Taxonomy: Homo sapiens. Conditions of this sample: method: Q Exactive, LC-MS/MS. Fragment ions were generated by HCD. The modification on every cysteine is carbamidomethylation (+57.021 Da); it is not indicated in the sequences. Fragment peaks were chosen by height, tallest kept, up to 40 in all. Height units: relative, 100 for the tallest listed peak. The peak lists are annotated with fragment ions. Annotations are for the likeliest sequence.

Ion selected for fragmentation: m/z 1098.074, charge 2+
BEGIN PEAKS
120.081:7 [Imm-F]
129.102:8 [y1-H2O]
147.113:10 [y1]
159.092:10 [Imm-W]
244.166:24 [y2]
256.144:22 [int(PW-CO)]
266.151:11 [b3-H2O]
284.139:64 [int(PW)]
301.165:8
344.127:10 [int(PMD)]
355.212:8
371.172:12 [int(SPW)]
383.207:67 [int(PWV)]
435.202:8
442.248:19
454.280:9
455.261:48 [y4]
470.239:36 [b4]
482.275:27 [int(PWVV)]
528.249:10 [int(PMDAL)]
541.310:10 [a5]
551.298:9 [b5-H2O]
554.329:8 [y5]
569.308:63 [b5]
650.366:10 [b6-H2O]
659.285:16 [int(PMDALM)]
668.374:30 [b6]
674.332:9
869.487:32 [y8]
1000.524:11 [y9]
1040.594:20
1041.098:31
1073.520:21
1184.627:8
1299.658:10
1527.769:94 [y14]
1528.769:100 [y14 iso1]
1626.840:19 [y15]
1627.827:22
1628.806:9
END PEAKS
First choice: VSPWVVPMDALMPFAVPNPK
Match confidence: very high
Mods: none; Monoisotopic mass: 2194.1319 Da; Bonds covered: 9 of 19; Species: Homo sapiens; Neutral mass: 2194.133 Da; Order not shown by the fragments: V1-W4, P7-L11, P13-A15, P17-N18